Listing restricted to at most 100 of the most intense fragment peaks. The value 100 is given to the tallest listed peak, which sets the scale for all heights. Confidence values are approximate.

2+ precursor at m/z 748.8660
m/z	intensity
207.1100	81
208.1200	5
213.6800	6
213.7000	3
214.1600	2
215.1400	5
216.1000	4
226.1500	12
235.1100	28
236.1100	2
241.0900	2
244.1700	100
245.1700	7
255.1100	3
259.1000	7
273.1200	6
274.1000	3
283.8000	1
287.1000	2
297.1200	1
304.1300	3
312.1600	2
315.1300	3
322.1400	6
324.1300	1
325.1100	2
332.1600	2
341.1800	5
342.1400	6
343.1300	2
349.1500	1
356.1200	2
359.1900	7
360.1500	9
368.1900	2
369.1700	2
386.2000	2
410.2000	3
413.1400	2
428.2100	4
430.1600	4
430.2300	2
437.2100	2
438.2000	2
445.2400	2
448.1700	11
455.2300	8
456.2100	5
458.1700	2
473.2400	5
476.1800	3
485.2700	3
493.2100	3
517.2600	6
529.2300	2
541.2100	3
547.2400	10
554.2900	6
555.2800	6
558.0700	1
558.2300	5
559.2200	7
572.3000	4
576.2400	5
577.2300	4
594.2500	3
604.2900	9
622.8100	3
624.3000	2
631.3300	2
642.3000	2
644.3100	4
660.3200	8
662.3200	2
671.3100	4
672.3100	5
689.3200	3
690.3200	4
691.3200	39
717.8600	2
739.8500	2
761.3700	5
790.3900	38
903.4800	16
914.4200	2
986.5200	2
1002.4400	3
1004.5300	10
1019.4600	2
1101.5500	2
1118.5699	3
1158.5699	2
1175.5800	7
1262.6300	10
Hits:
1) SFSGNTLVSSSADPK (prob. 99%)
Modifications: none
Molecular formula: C63H101N17O25
Monoisotopic mass: 1495.7155 Da
Explained intensity: 66%
Precursor neutral mass: 1495.717 Da
Termini: one end was not made by the enzyme
Order not shown by the fragments: S1-F2, P14-K15
Peaks accounted for:
- a2, 207.1100
- TL internal, 215.1400
- NT internal, 216.1000
- b2, 235.1100
- y2, 244.1700
- GNT-H2O internal, 255.1100
- GNT internal, 273.1200
- b3-H2O, 304.1300
- b3, 322.1400
- y3-H2O, 341.1800
- y3, 359.1900
- SGNT internal, 360.1500
- y4, 430.2300
- b5-NH3, 476.1800
- b5, 493.2100
- y5, 517.2600
- b6-H2O, 576.2400
- b6-NH3, 577.2300
- b6, 594.2500
- y6, 604.2900
- y13-H2O(2+), 622.8100
- b7-H2O, 689.3200
- b7-NH3, 690.3200
- y7, 691.3200
- p-H2O(2+), 739.8500
- y8, 790.3900
- y9, 903.4800
- y10-H2O, 986.5200
- y10, 1004.5300
- y11-NH3, 1101.5500
- y11, 1118.5699
- y12-NH3, 1158.5699
- y12, 1175.5800
- y13, 1262.6300

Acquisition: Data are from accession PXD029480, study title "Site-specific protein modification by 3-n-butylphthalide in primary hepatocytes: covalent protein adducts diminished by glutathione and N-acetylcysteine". Organism of origin: Rattus norvegicus. The digest was prepared with trypsin. The instrument was Q Exactive HF-X.